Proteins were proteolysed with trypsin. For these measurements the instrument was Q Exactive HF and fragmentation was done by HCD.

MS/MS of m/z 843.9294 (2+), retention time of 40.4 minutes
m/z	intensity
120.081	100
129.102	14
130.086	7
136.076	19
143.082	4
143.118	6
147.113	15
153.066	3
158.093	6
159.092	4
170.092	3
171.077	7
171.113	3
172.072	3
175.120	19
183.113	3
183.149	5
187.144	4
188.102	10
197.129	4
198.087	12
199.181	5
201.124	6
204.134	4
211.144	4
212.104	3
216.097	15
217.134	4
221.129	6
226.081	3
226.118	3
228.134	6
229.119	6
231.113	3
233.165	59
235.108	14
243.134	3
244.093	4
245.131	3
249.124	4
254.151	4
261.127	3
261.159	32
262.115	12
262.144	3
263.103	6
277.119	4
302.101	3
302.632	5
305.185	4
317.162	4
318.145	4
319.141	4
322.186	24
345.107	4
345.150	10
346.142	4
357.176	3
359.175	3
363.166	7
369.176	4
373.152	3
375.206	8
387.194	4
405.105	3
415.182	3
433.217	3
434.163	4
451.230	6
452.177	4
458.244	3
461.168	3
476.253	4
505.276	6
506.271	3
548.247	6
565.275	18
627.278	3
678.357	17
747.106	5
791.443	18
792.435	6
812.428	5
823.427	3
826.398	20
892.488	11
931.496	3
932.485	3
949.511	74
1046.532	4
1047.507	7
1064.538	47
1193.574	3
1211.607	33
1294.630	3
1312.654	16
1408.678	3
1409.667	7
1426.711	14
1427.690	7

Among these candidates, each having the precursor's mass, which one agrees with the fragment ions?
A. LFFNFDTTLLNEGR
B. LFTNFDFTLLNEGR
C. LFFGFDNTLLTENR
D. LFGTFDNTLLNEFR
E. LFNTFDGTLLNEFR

Candidate E. b and y ions with a match: 3 for A, 7 for B, 3 for C, 9 for D and 15 for E.

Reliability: 0.99
Peak annotations:
175.12 → y1
322.19 → y2
451.23 → y3
565.28 → y4
678.36 → y5
791.44 → y6
892.49 → y7
949.51 → y8
1064.54 → y9
1211.61 → y10
1312.65 → y11
1426.71 → y12
261.16 → b2
375.21 → b3
476.25 → b4
158.09 → y1-NH3
433.22 → y3-H2O
548.25 → y4-NH3
931.50 → y8-H2O
932.49 → y8-NH3
1046.53 → y9-H2O
1047.51 → y9-NH3
1294.63 → y11-H2O
1408.68 → y12-H2O
1409.67 → y12-NH3
458.24 → b4-H2O
233.17 → a2
188.10 → NT-CO internal
198.09 → NT-H2O internal
216.10 → NT internal
221.13 → TF-CO internal
226.08 → NE-H2O internal
228.13 → LN internal
231.11 → TF-H2O internal
235.11 → FD-CO internal
244.09 → NE internal
249.12 → TF internal
263.10 → FD internal
277.12 → EF internal
357.18 → LNE internal
363.17 → FNT internal
120.08 → imm(F)